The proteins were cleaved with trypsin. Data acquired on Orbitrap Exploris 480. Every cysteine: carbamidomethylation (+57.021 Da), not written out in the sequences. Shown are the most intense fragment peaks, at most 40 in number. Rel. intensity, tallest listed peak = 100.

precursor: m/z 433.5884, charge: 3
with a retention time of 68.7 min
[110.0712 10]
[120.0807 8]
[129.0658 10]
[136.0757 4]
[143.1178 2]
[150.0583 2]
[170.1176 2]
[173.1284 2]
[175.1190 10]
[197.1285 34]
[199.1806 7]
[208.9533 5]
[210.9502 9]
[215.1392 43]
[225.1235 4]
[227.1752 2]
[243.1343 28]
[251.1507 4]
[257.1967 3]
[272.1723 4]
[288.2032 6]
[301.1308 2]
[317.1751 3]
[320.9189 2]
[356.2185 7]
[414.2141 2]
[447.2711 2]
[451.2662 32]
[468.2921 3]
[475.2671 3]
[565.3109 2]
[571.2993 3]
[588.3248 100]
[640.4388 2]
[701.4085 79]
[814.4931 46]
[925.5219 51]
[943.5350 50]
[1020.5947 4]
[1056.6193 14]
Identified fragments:
175.1190: y1
288.2032: y2
451.2662: y3
588.3248: y4
701.4085: y5
814.4931: y6
943.5350: y7
1056.6193: y8
243.1343: b2
356.2185: b3
571.2993: y4-NH3
925.5219: y7-H2O
225.1235: b2-H2O
215.1392: a2
199.1806: int II-CO
227.1752: int II
251.1507: int LH
301.1308: int HY
414.2141: int LHY
110.0712: imm H
136.0757: imm Y
Top candidate: EIIEILHYLR
Estimated probability: 99%
Close rivals: none close
Mods: none; Molecular formula: C61H99N15O16; Error: +3.0 ppm; Share of listed intensity explained: 83%; Bond coverage: 8 of 9; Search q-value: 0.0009; Cleavage: one end was not made by the enzyme; Residues the ladder does not order: E1-I2